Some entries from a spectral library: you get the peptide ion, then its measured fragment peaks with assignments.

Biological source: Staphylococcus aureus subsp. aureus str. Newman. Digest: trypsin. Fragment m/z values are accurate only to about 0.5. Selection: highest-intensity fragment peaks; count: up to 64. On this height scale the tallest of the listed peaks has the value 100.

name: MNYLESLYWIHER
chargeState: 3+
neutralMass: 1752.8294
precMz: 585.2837
msms:
  246.07: 7  # b2
  247.12: 1
  364.06: 1
  370.92: 2
  381.31: 1
  386.48: 1
  391.16: 2  # b3-H2O
  392.23: 1
  409.19: 6  # b3
  441.32: 6  # y3
  452.37: 3  # y6++
  472.37: 2
  477.34: 7
  478.87: 4
  503.88: 4
  505.17: 3
  509.21: 3
  552.53: 17  # y8++
  554.34: 5  # y4
  567.39: 7
  568.29: 9
  573.96: 10
  576.49: 7
  608.06: 7
  617.07: 44  # y9++
  618.05: 5
  634.03: 3
  666.14: 6
  673.64: 43  # y10++
  674.52: 4
  686.26: 2
  693.85: 4
  703.02: 6
  739.24: 4
  740.56: 5  # y5
  741.64: 4
  746.32: 2
  755.17: 100  # y11++
  756.02: 12
  761.90: 2
  803.75: 9  # y12-NH3++
  812.21: 58  # y12++
  813.12: 6
  816.80: 2
  820.79: 3
  903.56: 3  # y6
  957.74: 1
ID confidence: near certain, 99%

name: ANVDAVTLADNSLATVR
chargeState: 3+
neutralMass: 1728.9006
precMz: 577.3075
msms:
  185.92: 6
  187.05: 5
  215.48: 4
  217.07: 4
  228.24: 4
  285.21: 7  # b3
  299.17: 5
  313.26: 5
  331.59: 4
  341.30: 7
  346.00: 4
  375.35: 19  # y3
  384.31: 10
  397.28: 11
  401.31: 10
  412.29: 31
  428.37: 11  # b9++ or y4-H2O
  446.35: 61  # y4
  447.40: 10  # y4 isotope
  448.31: 23
  464.65: 10
  471.25: 11  # b5
  502.48: 10
  530.63: 13  # y10++
  552.27: 14
  553.31: 48  # b6-NH3
  558.87: 10
  559.50: 49  # y5
  560.41: 22  # y5 isotope
  565.70: 37
  587.24: 12
  621.32: 15
  627.64: 11
  628.65: 10
  633.94: 14  # b13-H2O++
  644.63: 77
  646.55: 14  # y6
  676.88: 13
  678.68: 11  # b14++
  701.20: 60
  714.35: 28
  715.14: 31
  757.71: 100
  758.47: 16
  764.17: 41  # y15-H2O++
  769.70: 14  # b16-H2O++
  773.18: 25  # y15++
  784.54: 8  # b8
  815.19: 8
  830.00: 4  # y16++
  857.52: 7  # y8-H2O
  858.59: 5  # y8-H2O isotope
  869.51: 4
  875.61: 12  # y8
  915.63: 5
  918.54: 5
  926.70: 7
  928.70: 5
  929.77: 6
  946.62: 12  # y9
  970.38: 4
  1153.64: 6  # b12-H2O
  1154.58: 7
  1171.74: 6  # b12
ID confidence: near certain, 99%